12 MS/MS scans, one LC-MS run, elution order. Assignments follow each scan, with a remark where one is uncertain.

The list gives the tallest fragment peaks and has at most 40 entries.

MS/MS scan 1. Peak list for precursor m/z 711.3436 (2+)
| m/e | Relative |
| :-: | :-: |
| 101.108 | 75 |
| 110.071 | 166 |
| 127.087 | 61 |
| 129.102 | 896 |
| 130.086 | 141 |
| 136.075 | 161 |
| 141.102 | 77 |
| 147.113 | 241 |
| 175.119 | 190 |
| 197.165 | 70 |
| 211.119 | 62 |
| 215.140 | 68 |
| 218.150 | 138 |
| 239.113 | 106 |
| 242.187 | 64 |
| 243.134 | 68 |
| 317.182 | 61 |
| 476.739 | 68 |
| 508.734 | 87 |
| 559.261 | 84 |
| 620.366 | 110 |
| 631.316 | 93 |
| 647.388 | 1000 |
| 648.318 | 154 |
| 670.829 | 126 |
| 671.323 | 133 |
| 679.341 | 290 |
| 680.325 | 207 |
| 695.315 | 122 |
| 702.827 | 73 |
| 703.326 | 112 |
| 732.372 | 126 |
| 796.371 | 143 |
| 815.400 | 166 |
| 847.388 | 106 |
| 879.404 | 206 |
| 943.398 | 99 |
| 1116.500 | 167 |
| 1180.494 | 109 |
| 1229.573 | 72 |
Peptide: KLGEMWS[+27.9949]EQSAK
Probability: 0.20
Competing matches: KLGEMWSEQS[+27.9949]AK (prob. 0.15)
Peak annotations, taking the likeliest candidate:
129.102,y(1)-H2O
147.113,y(1)
130.086,y(1)-NH3
218.150,y(2)
703.326,precursor-NH3^2 isotope
1180.494,y(10)
101.108,a(1)
702.827,precursor-NH3^2
242.187,b(2)

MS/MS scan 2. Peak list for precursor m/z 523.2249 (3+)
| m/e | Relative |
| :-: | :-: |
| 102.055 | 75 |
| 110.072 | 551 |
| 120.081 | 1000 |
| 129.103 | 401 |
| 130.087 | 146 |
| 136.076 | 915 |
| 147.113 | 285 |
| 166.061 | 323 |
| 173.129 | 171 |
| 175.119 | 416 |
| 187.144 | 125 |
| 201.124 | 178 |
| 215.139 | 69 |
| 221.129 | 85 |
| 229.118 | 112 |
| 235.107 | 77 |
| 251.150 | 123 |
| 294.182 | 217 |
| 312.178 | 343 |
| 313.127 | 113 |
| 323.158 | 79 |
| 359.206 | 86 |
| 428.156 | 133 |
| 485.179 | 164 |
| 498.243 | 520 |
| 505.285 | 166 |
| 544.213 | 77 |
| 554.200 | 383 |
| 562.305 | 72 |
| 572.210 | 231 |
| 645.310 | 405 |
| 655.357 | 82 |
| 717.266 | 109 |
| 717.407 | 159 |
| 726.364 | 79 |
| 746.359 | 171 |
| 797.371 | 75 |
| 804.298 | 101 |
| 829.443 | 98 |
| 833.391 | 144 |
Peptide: [+27.9949]-HFDGSYSTFGEHR
Probability: 0.90
Theoretical neutral mass: 1566.6488 Da | Error: +2.6 ppm | Share of listed intensity explained: 69% | Backbone bonds with an ion: 11 of 12 | Protein: Alpha-2-macroglobulin (A2M, Q7SIH1) | Protein positions: 1057-1069
Peak annotations:
120.081,imm(F)
136.076,imm(Y)
110.072,imm(H)
498.243,y(4)
175.119,y(1)
645.310,y(5)
554.200,b(5)-H2O
312.178,y(2)
166.061,b(1)
572.210,b(5)
746.359,y(6)
485.179,b(4)
833.391,y(7)
428.156,b(3)
313.127,b(2)
717.266,b(6)-H2O
804.298,b(7)-H2O
323.158,y(5)^2
544.213,a(5)
102.055,imm(E)

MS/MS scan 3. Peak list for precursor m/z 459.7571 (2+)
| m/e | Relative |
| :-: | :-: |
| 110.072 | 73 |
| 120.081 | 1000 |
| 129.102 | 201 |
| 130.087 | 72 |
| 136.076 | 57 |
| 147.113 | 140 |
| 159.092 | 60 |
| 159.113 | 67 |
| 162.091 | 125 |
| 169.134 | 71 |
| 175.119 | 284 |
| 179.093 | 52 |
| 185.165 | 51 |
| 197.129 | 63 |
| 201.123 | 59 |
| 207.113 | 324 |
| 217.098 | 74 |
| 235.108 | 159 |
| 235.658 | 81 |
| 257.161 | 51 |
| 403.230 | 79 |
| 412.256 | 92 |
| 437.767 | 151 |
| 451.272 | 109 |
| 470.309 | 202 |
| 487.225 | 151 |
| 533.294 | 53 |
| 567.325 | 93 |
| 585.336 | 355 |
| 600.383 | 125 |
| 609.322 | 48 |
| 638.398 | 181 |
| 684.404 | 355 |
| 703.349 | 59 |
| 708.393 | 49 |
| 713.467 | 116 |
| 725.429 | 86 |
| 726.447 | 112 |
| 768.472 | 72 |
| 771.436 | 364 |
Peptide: FSVS[+27.9949]PVVR
Probability: 0.90
Theoretical neutral mass: 917.4971 Da | Error: +2.8 ppm | Share of listed intensity explained: 59% | Backbone bonds with an ion: 5 of 7 | Protein: Elongation factor 2 (EEF2, P13639) | Protein positions: 499-506
Peak annotations:
120.081,imm(F)
771.436,y(7)
684.404,y(6)
585.336,y(5)
207.113,a(2)
175.119,y(1)
470.309,y(4)
235.108,b(2)
567.325,y(5)-H2O
235.658,y(4)^2
217.098,b(2)-H2O
169.134,PV-CO internal
197.129,PV internal
257.161,y(2)-NH3

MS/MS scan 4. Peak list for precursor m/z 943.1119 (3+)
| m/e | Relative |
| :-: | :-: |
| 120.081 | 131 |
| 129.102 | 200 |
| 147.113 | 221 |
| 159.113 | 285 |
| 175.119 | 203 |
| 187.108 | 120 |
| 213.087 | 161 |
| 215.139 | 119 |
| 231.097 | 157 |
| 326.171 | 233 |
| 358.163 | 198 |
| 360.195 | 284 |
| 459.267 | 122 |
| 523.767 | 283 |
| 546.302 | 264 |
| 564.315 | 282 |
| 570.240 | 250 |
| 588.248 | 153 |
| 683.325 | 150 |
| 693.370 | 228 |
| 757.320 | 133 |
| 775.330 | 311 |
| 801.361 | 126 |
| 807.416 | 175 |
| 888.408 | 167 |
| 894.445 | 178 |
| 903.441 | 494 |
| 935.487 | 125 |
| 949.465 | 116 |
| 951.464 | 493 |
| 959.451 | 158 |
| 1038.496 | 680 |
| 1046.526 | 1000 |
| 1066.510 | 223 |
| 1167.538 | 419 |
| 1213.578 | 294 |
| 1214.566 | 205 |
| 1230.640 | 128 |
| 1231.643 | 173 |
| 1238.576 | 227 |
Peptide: ETIEDLPGKM[+15.9949]DTELAESGSNFSVGQR at M+1
Probability: 0.95
Competing matches: ETIEDLP[+15.9949]GKMDTELAESGSNFSVGQR at M+1 (prob. 0.05)
Theoretical neutral mass: 2825.3025 Da | Share of listed intensity explained: 53% | Backbone bonds with an ion: 13 of 25 | Protein: ATP-binding cassette sub-family C member 4 (ABCC4, O15439) | Protein positions: 1157-1182
Peak annotations, taking the likeliest candidate:
1038.496,y(10)
951.464,y(9)
1167.538,y(11)
159.113,SV-CO internal
360.195,y(3)
546.302,y(5)
570.240,b(5)-H2O
326.171,b(3)-H2O
693.370,y(6)
1238.576,y(12)
175.119,y(1)
358.163,IED internal
894.445,y(8)
807.416,y(7)
213.087,b(2)-H2O
231.097,b(2)
588.248,b(5)
683.325,b(6)-H2O
120.081,imm(F)
459.267,y(4)
187.108,SV internal
215.139,TI internal

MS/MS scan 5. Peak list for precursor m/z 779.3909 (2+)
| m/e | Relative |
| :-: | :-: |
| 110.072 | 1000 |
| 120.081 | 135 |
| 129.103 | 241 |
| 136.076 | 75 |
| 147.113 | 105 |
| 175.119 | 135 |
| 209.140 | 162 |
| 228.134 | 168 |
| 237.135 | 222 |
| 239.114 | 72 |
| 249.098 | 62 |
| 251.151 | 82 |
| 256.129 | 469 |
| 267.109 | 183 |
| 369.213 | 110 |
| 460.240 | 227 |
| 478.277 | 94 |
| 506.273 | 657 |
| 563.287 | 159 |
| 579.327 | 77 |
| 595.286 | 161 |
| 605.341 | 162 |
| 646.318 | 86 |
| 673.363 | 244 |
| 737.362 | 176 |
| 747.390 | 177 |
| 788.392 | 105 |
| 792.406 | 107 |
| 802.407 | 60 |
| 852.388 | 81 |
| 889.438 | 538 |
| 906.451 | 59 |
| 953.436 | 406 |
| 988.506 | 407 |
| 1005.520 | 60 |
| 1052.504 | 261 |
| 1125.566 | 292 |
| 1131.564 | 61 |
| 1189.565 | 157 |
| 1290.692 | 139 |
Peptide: [+27.9949]-NLLHVTDTGVGM[+15.9949]TR
Probability: 0.85
Theoretical neutral mass: 1556.7617 Da | Error: +3.6 ppm | Share of listed intensity explained: 79% | Backbone bonds with an ion: 7 of 13 | Protein: Endoplasmin (HSP90B1, P14625) | Protein positions: 143-156
Peak annotations:
110.072,imm(H)
506.273,b(4)
889.438,y(9)-CH4SO
256.129,b(2)
988.506,y(10)-CH4SO
953.436,y(9)
1125.566,y(11)-CH4SO
1052.504,y(10)
673.363,y(7)-CH4SO
237.135,HV internal
747.390,precursor-CH4SO^2
737.362,y(7)
228.134,a(2)
605.341,b(5)
209.140,HV-CO internal
595.286,y(11)^2
563.287,y(11)-CH4SO^2
1189.565,y(11)
175.119,y(1)
369.213,b(3)
788.392,y(8)-CH4SO
478.277,a(4)
251.151,LH internal
852.388,y(8)

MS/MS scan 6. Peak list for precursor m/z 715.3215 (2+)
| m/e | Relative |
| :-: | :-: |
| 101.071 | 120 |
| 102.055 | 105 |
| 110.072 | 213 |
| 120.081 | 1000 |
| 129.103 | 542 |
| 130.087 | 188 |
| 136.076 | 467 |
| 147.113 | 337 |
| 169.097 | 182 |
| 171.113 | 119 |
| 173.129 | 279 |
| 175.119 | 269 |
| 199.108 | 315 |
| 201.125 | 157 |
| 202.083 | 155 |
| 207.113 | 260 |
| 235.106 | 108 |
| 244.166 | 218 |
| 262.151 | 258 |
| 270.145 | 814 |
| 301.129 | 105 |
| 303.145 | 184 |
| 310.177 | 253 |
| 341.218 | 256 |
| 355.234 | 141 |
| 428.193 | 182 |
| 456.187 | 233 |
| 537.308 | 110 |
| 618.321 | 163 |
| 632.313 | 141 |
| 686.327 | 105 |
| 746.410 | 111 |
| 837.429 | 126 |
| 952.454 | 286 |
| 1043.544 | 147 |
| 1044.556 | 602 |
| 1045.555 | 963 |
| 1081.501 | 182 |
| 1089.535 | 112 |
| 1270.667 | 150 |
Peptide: GGSFEN[+0.9840]NWNIYK
Probability: 0.95
Theoretical neutral mass: 1428.6310 Da | Error: -1.8 ppm | Share of listed intensity explained: 35% | Backbone bonds with an ion: 7 of 11 | Protein: ATP-dependent 6-phosphofructokinase, liver type (PFKL, P17858) | Protein positions: 375-386
Peak annotations:
120.081,imm(F)
129.103,y(1)-H2O
136.076,imm(Y)
147.113,y(1)
952.454,y(7)
310.177,y(2)
130.087,y(1)-NH3
1081.501,y(8)
202.083,b(3)
837.429,y(6)
537.308,y(4)
102.055,imm(E)

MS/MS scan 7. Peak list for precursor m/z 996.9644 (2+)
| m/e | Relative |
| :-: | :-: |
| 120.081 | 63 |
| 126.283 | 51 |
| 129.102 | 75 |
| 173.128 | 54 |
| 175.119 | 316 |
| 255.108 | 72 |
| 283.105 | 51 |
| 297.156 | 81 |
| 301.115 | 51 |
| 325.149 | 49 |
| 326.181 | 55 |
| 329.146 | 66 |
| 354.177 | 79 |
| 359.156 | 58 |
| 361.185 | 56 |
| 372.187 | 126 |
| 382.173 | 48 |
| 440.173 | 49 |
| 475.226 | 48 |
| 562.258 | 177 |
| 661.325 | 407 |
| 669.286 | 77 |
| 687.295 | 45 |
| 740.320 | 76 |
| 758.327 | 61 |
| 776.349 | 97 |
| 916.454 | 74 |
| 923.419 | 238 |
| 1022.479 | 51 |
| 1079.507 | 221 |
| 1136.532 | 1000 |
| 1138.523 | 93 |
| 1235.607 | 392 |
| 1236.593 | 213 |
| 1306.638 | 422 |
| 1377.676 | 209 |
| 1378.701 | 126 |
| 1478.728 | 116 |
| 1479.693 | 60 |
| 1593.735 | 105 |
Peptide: [+27.9949]-GTGGVDTAAVGGVFDVSNADR
Probability: 0.30
Competing matches: GT[+27.9949]GGVDTAAVGGVFDVSNADR (prob. 0.25)
Peak annotations, taking the likeliest candidate:
1136.532,y(11)
1306.638,y(13)
661.325,y(6)
1235.607,y(12)
175.119,y(1)
923.419,y(8)
1079.507,y(10)
1377.676,y(14)
562.258,y(5)
372.187,VSNA internal
1478.728,y(15)
1593.735,y(16)
776.349,y(7)
669.286,b(8)-H2O
740.320,b(9)-H2O
329.146,GGVD internal
120.081,imm(F)
758.327,b(9)
359.156,DTAA internal
361.185,y(3)
283.105,b(4)-H2O
1022.479,y(9)
301.115,b(4)
382.173,b(5)-H2O
475.226,y(4)
687.295,b(8)

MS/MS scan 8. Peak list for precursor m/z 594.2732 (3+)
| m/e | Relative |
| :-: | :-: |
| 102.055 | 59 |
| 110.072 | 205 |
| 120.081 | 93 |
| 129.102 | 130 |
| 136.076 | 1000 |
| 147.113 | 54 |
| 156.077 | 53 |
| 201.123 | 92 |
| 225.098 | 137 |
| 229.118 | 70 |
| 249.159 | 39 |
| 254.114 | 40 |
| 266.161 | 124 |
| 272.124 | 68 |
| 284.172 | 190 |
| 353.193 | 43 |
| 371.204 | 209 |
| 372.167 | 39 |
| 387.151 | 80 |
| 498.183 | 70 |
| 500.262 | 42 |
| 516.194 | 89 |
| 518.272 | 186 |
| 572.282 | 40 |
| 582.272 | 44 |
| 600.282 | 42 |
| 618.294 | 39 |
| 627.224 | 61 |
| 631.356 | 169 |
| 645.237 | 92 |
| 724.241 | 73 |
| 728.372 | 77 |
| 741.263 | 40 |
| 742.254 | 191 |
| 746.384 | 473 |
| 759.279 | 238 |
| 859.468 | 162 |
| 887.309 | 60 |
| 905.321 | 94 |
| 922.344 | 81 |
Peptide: [+27.9949]-KDDEENYLDLFSHK
Probability: 0.90
Theoretical neutral mass: 1779.7952 Da | Error: +1.5 ppm | Share of listed intensity explained: 92% | Backbone bonds with an ion: 12 of 13 | Protein: KH domain-containing, RNA-binding, signal transduction-associated protein 1 (KHDRBS1, Q07666) | Protein positions: 139-152
Peak annotations:
136.076,imm(Y)
746.384,y(6)
759.279,b(6)
371.204,y(3)
110.072,imm(H)
742.254,b(6)-NH3
284.172,y(2)
518.272,y(4)
631.356,y(5)
859.468,y(7)
225.098,SH internal
129.102,a(1)
266.161,y(2)-H2O
905.321,b(7)-NH3
120.081,imm(F)
645.237,b(5)
201.123,LD-CO internal
516.194,b(4)
922.344,b(7)
387.151,b(3)
728.372,y(6)-H2O
229.118,LD internal
498.183,b(4)-H2O
272.124,b(2)
627.224,b(5)-H2O
102.055,imm(E)
147.113,y(1)
353.193,y(3)-H2O
500.262,y(4)-H2O
741.263,b(6)-H2O
254.114,b(2)-H2O
372.167,FSH internal

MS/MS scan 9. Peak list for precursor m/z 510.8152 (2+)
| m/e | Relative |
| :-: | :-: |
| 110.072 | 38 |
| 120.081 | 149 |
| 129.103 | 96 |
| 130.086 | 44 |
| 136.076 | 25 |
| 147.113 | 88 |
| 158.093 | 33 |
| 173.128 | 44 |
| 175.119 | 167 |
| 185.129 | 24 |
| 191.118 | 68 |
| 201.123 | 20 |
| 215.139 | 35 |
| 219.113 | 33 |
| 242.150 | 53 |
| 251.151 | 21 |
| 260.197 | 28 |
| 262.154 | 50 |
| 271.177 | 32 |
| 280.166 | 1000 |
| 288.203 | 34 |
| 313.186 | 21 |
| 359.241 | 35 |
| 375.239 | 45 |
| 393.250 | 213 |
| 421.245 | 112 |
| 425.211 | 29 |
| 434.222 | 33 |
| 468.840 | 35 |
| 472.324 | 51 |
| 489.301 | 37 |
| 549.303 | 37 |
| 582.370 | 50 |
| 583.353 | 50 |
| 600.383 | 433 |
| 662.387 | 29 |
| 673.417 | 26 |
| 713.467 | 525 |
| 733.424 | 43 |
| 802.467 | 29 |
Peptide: LPD[-18.0106]LQAILR
Probability: 0.85
Theoretical neutral mass: 1019.6128 Da | Error: +3.0 ppm | Share of listed intensity explained: 72% | Backbone bonds with an ion: 5 of 8 | Protein: NCK-interacting protein with SH3 domain (NCKIPSD, Q9NZQ3) | Protein positions: 680-688
Peak annotations:
280.166,a(3)
713.467,y(6)
600.383,y(5)
393.250,a(4)
175.119,y(1)
421.245,b(4)
242.150,LQ internal
472.324,y(4)
583.353,y(5)-NH3
733.424,b(7)
549.303,b(5)
288.203,y(2)
158.093,y(1)-NH3
271.177,y(2)-NH3
185.129,AI internal
313.186,LQA internal

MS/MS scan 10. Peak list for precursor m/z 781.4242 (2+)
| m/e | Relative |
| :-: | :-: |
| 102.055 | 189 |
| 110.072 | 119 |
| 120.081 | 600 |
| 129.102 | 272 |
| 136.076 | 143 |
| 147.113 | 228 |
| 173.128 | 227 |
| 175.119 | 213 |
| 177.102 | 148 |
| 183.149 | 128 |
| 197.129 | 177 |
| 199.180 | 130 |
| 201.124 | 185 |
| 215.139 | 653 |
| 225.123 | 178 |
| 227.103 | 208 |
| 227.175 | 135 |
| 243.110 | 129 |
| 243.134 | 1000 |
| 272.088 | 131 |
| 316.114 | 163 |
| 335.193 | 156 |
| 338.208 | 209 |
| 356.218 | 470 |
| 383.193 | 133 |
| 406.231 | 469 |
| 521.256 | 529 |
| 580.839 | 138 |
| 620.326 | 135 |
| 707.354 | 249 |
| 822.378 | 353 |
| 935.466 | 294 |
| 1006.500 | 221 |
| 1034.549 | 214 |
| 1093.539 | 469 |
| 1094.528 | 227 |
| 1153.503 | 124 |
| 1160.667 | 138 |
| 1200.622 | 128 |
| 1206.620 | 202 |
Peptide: ELLLSAIDSVN[+0.9840]ATSK
Probability: 0.99
Theoretical neutral mass: 1560.8247 Da | Error: +5.9 ppm | Share of listed intensity explained: 68% | Backbone bonds with an ion: 12 of 14 | Protein: 28S rRNA (cytosine(4447)-C(5))-methyltransferase (NOP2, P46087) | Protein positions: 493-507
Peak annotations:
243.134,b(2)
215.139,a(2)
521.256,y(5)
356.218,b(3)
1093.539,y(11)
406.231,y(4)
822.378,y(8)
935.466,y(9)
129.102,y(1)-H2O
707.354,y(7)
147.113,y(1)
173.128,LS-CO internal
1006.500,y(10)
338.208,b(3)-H2O
1206.620,y(12)
102.055,a(1)
201.124,LS internal
225.123,b(2)-H2O
335.193,y(3)
227.175,LL internal
620.326,y(6)
199.180,LL-CO internal

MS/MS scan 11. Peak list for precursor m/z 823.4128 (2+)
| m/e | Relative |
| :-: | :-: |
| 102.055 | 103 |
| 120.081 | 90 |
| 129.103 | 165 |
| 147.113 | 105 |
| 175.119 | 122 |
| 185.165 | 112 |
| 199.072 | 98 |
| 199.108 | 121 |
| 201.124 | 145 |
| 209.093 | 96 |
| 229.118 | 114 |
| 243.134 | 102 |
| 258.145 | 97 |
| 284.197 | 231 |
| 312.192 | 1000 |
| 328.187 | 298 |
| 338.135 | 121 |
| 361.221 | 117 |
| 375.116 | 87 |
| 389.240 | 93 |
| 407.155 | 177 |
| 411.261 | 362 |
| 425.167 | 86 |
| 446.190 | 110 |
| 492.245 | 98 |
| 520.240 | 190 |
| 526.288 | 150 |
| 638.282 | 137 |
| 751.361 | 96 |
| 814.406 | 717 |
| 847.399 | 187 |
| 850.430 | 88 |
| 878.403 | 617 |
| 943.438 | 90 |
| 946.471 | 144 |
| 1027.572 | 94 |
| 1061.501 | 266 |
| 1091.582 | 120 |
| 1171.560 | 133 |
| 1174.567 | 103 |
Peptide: [+27.9949]-AVLVDLEPGTM[+15.9949]DSVR
Probability: 0.85
Theoretical neutral mass: 1644.8029 Da | Error: +5.0 ppm | Share of listed intensity explained: 59% | Backbone bonds with an ion: 7 of 14
Peak annotations:
312.192,b(3)
814.406,precursor-H2O^2
878.403,y(8)
411.261,b(4)
328.187,LVD internal
284.197,a(3)
526.288,b(5)
201.124,DL-CO internal
1171.560,y(11)-CH4SO
175.119,y(1)
199.108,b(2)
361.221,y(3)
229.118,DL internal
102.055,imm(E)
243.134,LE internal

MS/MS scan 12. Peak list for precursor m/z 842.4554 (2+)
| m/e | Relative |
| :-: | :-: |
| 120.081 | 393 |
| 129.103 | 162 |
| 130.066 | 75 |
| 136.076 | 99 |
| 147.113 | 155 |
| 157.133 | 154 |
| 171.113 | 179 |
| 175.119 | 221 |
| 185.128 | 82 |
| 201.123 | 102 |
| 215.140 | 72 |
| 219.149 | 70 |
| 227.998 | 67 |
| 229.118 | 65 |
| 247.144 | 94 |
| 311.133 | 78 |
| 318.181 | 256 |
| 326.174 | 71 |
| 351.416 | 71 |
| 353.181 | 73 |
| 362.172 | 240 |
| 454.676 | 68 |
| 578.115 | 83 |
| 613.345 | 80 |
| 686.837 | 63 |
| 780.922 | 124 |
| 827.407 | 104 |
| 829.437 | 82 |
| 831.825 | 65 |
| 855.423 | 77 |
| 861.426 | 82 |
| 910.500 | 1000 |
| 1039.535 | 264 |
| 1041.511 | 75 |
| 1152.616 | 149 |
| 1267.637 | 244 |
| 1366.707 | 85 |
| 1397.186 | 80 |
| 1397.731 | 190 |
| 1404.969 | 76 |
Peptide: AVFVDLEPTVID[-18.0106]EVR
Probability: 0.65
Competing matches: AVFVDLEPTVIDE[-18.0106]VR (prob. 0.10); AVFVDLEPT[-18.0106]VIDEVR (prob. 0.10)
Peak annotations, taking the likeliest candidate:
910.500,y(8)
120.081,imm(F)
1039.535,y(9)
318.181,b(3)
1267.637,y(11)
362.172,FVD internal
175.119,y(1)
171.113,b(2)
1152.616,y(10)
201.123,TV internal
247.144,VF internal
1366.707,y(12)
219.149,VF-CO internal
229.118,DL internal

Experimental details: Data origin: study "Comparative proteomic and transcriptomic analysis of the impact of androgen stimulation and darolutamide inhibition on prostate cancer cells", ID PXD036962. The sample was obtained from Homo sapiens. The sample: strain: VCaP; material: prostate cancer cell line. Digestion enzyme: trypsin. Acquisition details: instrument Q Exactive Plus, fragmentation HCD.